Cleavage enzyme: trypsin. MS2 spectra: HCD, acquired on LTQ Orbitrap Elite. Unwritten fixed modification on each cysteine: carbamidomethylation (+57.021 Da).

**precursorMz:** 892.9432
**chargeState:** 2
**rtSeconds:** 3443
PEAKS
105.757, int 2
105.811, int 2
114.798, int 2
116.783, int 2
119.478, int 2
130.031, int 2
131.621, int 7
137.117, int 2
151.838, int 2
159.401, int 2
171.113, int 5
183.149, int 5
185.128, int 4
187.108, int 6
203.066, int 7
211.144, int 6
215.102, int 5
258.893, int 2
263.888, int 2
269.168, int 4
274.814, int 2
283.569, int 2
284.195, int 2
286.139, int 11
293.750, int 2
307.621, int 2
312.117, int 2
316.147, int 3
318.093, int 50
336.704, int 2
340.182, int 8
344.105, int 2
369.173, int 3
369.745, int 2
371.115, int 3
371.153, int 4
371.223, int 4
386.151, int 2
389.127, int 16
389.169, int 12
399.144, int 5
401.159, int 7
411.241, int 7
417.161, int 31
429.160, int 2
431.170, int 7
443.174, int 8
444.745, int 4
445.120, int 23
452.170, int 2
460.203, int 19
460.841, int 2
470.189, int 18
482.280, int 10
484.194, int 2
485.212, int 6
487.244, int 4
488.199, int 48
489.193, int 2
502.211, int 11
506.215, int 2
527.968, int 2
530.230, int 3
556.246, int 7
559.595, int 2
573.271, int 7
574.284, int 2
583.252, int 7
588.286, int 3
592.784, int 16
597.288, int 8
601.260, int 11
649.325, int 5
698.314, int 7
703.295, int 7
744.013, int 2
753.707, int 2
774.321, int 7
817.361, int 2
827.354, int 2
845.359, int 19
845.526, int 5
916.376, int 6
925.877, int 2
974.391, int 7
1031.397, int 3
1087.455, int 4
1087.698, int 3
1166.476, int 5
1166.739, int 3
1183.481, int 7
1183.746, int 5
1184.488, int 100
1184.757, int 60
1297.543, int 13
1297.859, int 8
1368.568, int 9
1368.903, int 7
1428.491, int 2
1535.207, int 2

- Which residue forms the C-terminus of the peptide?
  Lysine, symbol K.

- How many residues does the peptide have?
  17 residues long.

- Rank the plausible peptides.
  SDDVALPLEFTDAAANK(+8)
P(correct): 99%

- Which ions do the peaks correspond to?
  137.117 (y1-H2O); 203.066 (b2); 269.168 (y2); 284.195 (int VAL); 286.139 (int DVA); 318.093 (b3); 340.182 (int PLE); 389.169 (a4); 399.144 (b4-H2O); 401.159 (int DDVA); 411.241 (y4); 417.161 (b4); 460.203 (a5); 470.189 (b5-H2O); 482.280 (y5); 487.244 (int PLEF); 488.199 (b5); 583.252 (b6-H2O); 592.784 (y11++); 597.288 (y6); 601.260 (b6); 649.325 (y12++); 698.314 (b7)

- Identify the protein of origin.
  Iron-sulfur cluster insertion protein ErpA (erpA, P0ACC5), residues 2 to 18.

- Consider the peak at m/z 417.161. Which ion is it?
  Ion b4 is the peak at m/z 417.161: the first 4 residues (SDDV), charge 1+.

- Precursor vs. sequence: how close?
  Calculation gives m/z 892.9433, hence an error of -0.1 ppm.

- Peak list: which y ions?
  y2, y4, y5, y6, y11 and y12.